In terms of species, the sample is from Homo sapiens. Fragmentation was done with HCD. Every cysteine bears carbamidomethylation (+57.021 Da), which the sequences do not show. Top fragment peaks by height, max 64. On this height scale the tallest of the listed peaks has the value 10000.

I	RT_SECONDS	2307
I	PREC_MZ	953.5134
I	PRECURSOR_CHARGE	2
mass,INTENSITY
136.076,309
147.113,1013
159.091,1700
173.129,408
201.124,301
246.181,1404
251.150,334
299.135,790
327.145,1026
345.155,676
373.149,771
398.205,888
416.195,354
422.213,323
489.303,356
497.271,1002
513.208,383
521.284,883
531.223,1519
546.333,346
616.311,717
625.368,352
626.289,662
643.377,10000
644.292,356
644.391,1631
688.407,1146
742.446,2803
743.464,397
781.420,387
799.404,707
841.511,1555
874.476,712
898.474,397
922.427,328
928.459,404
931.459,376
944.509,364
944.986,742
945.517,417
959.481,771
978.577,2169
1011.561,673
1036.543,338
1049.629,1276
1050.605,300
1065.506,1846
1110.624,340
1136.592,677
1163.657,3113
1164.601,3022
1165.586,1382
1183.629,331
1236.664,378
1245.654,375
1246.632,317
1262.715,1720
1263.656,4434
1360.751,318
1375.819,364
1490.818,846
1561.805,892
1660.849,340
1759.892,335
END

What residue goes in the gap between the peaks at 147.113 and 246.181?
Here the gap is 99.068, a match for valine (V) with its residue mass of 99.068.

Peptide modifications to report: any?
The answer is no.

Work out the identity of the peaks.
147.113 [y1], 159.091 [W immonium], 246.181 [y2], 299.135 [internal PGSG], 327.145 [b3-H2O], 345.155 [b3], 373.149 [internal WAD], 398.205 [internal PGSGV], 416.195 [b4], 422.213 [internal VNAH], 489.303 [y5], 497.271 [internal PGSGVV], 513.208 [b5-H2O], 531.223 [b5], 546.333 [y6], 616.311 [a6], 625.368 [y7-H2O], 626.289 [b6-H2O], 643.377 [y7], 644.292 [b6], 688.407 [y14^2], 742.446 [y8], 841.511 [y9], 874.476 [y17^2], 928.459 [b9], 944.509 [p-H2O^2], 944.986 [p-NH3^2], 978.577 [y10], 1049.629 [y11], 1065.506 [b10], 1136.592 [a11], 1163.657 [y12], 1164.601 [b11], 1245.654 [b12-H2O], 1246.632 [b12-NH3], 1262.715 [y13], 1263.656 [b12], 1375.819 [y14], 1490.818 [y15], 1561.805 [b16], 1660.849 [b17], 1759.892 [b18]

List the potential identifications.
#1 ASWADLVNAHVVPGSGVVK: 99%

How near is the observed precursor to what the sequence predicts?
Calc. m/z 953.5127, error +0.7 ppm.

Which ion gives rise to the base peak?
m/z 643.377, ion y7, the last 7 residues (PGSGVVK), charge 1+.